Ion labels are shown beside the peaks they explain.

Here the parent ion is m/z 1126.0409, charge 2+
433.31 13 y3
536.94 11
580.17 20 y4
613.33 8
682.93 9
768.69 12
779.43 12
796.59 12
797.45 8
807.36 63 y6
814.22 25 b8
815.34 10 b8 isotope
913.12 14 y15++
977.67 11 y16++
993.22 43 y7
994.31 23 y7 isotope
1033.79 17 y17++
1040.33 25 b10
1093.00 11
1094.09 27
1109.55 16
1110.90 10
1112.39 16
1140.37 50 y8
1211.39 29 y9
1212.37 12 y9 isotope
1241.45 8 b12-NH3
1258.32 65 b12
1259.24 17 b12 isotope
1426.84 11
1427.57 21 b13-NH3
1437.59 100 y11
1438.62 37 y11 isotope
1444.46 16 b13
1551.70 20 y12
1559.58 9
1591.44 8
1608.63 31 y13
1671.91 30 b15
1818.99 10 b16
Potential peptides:
1. IALESEGNPEAFWNIFEER, confident, 99%
PTMs: none; Precursor error: +3.5 ppm; Intensity explained: 80%; Cleavages seen: 12 of 18

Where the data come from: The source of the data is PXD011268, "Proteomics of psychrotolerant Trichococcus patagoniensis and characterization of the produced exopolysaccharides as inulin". Sample organism: Trichococcus patagoniensis. The sample: strain: DSM 18806T; material: cells; treatment: growth at 30 °C; extract: French press lysate, in-gel tryptic digest; fraction: gel slice a. Digestion enzyme: trypsin. Instrument: LTQ Orbitrap, CID. Fragment masses are of low resolution, good to about 0.5 m/z.